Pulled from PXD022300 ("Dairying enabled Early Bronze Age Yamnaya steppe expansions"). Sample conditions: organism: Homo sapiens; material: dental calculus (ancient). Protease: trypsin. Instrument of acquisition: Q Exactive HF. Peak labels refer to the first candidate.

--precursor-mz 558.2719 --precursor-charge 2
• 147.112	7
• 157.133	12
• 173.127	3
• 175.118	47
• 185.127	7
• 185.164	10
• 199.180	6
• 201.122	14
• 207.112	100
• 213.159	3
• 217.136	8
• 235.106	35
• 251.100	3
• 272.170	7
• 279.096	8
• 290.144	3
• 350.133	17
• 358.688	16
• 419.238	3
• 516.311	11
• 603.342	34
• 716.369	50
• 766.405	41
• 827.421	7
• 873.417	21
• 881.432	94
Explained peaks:
175.118  y_1 +R
290.144  y_2 +D
516.311  y_4 +LI
603.342  y_5 +S
766.405  y_6 +Y
881.432  y_7 +D
235.106  b_2 +AY
350.133  b_3 +D
207.112  a_2
173.127  int. SL-CO
201.122  int. SL
251.100  int. YS
279.096  int. YD
Best candidate: AYDYSLIDR (confident)
Precursor error: -0.2 ppm | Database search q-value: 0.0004 | Residues whose order the peaks leave open: A1-Y2